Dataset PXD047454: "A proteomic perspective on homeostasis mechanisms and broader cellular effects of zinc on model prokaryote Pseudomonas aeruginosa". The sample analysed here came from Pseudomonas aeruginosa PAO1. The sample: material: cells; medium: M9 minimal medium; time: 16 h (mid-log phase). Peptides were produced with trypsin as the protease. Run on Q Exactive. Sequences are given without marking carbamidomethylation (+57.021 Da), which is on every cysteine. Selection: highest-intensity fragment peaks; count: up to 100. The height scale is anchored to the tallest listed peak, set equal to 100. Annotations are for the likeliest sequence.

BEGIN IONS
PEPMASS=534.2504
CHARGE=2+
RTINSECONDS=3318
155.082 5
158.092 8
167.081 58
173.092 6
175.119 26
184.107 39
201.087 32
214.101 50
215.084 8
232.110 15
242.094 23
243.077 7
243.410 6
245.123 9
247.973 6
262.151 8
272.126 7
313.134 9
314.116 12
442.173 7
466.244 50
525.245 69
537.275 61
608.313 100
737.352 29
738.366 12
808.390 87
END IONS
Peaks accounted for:
158.092,y1-NH3
173.092,internal AE-CO
175.119,y1
201.087,internal AE
232.110,a2
242.094,b2-H2O
243.077,b2-NH3
245.123,y2-NH3
262.151,y2
272.126,internal AEA
313.134,b3-H2O
314.116,b3-NH3
442.173,b4-H2O
466.244,y4
525.245,p-H2O^2
537.275,y5
608.313,y6
737.352,y7
808.390,y8
Possible peptides:
1. QMAEAAGFSR (very high)
Formula: C44H70N14O15S | Theoretical neutral mass: 1066.4866 Da | Precursor error: -0.3 ppm | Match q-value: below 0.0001 | Order taken from the database: Q1-M2, G7-F8